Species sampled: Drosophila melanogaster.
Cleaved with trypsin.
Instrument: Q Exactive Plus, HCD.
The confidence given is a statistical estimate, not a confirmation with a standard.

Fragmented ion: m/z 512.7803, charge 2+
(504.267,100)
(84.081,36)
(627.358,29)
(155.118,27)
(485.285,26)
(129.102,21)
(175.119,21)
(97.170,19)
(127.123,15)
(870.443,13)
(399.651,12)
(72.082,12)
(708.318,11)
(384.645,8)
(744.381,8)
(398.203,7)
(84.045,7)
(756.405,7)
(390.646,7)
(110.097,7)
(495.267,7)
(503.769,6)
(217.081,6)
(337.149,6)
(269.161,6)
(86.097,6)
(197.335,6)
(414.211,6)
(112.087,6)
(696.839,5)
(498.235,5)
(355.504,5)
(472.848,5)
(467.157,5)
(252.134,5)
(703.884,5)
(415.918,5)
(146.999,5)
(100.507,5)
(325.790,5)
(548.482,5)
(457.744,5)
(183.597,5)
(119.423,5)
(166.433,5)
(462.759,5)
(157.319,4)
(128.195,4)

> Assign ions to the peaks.
y1+ +R = 175.119; y5+ = 627.358; y6+ +E = 756.405; y7+ +N = 870.443; b1+ +(+26)-K = 155.118; b2+ +N = 269.161; b3+ +E = 398.203; b2-NH3+ = 252.134; a1+ = 127.123; parent-NH3++ = 504.267; Imm-E-H2O = 84.045; Imm-K-NH3 = 84.081; Imm-L/I = 86.097; Imm-R-NH3 = 112.087

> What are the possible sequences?
#1 (+26)-KNEPINQR: 85%
#2 anything else: 15%